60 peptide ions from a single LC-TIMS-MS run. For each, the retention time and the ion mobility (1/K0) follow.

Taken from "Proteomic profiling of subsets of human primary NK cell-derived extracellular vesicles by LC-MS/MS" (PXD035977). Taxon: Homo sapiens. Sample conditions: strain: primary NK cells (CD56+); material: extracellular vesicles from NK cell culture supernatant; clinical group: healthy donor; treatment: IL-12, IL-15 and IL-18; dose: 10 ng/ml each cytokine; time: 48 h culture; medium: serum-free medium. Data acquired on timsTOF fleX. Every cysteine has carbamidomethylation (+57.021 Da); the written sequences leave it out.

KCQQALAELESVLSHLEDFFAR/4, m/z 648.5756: 62.2 min, 1/K0 0.880
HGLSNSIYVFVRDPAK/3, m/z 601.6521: 24.6 min, 1/K0 0.882
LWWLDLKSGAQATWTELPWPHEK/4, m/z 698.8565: 53.4 min, 1/K0 0.987
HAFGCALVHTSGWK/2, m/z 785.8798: 17.1 min, 1/K0 1.087
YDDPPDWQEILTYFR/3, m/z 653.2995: 57.8 min, 1/K0 0.960
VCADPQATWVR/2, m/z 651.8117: 18.7 min, 1/K0 0.931
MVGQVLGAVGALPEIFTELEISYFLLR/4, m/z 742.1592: 65.6 min, 1/K0 1.034
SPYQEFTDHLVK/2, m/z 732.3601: 24.7 min, 1/K0 1.022
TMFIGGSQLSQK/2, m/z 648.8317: 21.4 min, 1/K0 1.002
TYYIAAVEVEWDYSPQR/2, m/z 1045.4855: 43.2 min, 1/K0 1.205
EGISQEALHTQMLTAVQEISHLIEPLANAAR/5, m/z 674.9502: 60.6 min, 1/K0 0.936
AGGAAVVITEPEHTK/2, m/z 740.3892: 12.3 min, 1/K0 1.075
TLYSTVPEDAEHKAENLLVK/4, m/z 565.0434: 30.2 min, 1/K0 0.855
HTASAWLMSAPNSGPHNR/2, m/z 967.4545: 14.3 min, 1/K0 1.207
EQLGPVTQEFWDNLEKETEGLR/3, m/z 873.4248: 53.4 min, 1/K0 1.029
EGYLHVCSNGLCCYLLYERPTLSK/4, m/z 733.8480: 35.6 min, 1/K0 0.975
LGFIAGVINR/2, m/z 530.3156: 39.3 min, 1/K0 0.895
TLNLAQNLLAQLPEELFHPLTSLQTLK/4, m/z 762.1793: 64.1 min, 1/K0 1.010
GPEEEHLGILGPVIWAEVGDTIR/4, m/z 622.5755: 54.1 min, 1/K0 0.920
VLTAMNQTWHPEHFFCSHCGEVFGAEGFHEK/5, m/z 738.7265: 32.5 min, 1/K0 0.974
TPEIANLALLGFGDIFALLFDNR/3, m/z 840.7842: 65.8 min, 1/K0 1.083
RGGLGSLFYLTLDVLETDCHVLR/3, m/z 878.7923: 58.1 min, 1/K0 1.112
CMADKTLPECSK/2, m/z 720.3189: 9.5 min, 1/K0 0.990
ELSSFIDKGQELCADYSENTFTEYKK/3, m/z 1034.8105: 33.5 min, 1/K0 1.142
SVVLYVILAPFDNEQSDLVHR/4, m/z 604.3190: 54.6 min, 1/K0 0.893
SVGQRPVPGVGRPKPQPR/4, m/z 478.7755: 8.2 min, 1/K0 0.857
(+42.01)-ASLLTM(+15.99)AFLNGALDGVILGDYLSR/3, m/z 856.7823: 65.1 min, 1/K0 1.114
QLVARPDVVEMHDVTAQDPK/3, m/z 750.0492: 21.5 min, 1/K0 1.025
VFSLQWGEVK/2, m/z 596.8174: 33.3 min, 1/K0 0.919
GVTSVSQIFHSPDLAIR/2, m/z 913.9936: 35.0 min, 1/K0 1.207
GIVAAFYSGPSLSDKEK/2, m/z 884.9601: 27.2 min, 1/K0 1.190
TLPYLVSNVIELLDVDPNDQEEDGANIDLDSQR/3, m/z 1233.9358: 63.7 min, 1/K0 1.204
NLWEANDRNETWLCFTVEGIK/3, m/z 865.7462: 46.8 min, 1/K0 1.030
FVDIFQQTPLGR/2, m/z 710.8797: 40.6 min, 1/K0 0.987
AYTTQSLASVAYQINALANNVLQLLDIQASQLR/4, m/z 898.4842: 65.7 min, 1/K0 1.099
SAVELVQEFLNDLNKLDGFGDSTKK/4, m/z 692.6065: 61.9 min, 1/K0 0.930
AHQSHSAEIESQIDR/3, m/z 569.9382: 8.7 min, 1/K0 0.873
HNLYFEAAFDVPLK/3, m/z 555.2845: 38.7 min, 1/K0 0.862
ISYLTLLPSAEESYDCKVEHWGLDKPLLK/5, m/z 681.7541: 44.6 min, 1/K0 0.943
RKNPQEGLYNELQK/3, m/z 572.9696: 11.3 min, 1/K0 0.867
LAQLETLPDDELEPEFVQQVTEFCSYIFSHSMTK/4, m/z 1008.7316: 62.8 min, 1/K0 1.165
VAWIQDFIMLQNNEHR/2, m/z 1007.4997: 44.5 min, 1/K0 1.265
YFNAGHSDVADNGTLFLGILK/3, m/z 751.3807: 43.4 min, 1/K0 1.007
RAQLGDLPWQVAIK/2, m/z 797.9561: 33.4 min, 1/K0 1.118
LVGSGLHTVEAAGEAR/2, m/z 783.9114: 15.7 min, 1/K0 1.073
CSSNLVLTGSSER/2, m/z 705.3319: 14.0 min, 1/K0 0.957
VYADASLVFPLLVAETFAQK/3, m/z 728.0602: 63.0 min, 1/K0 1.035
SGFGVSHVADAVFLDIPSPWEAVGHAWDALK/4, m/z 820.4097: 59.3 min, 1/K0 1.073
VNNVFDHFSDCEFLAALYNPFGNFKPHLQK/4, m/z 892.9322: 53.8 min, 1/K0 1.059
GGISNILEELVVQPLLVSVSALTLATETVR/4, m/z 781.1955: 66.0 min, 1/K0 1.064
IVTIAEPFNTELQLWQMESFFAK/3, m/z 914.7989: 62.3 min, 1/K0 1.101
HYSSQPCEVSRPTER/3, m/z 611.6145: 7.9 min, 1/K0 0.891
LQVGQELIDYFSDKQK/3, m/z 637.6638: 39.3 min, 1/K0 0.915
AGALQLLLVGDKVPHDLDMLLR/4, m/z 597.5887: 53.7 min, 1/K0 0.903
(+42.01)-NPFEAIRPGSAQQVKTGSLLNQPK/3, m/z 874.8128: 65.8 min, 1/K0 1.125
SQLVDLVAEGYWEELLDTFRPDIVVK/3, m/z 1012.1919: 64.6 min, 1/K0 1.164
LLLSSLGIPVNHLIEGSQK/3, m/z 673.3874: 43.6 min, 1/K0 0.892
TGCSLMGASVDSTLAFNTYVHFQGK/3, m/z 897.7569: 42.9 min, 1/K0 1.142
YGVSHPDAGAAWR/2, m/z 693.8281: 14.1 min, 1/K0 0.962
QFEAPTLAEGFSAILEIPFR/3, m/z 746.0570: 63.4 min, 1/K0 1.060